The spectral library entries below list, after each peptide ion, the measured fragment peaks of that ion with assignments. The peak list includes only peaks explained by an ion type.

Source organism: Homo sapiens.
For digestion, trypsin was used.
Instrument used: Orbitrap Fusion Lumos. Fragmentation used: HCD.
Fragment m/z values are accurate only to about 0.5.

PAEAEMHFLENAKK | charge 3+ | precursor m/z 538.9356
141.02	999	a2
147.13	690	y1
169.01	406	b2
275.13	359	y2
369.27	330	b4
383.73	353	b7 2+
457.27	450	b8 2+
460.31	596	y4
498.17	293	b5
589.26	277	y5
659.28	195	y11 2+
702.50	329	y6
766.25	237	b7
849.59	493	y7
986.62	299	y8
How sure: 99%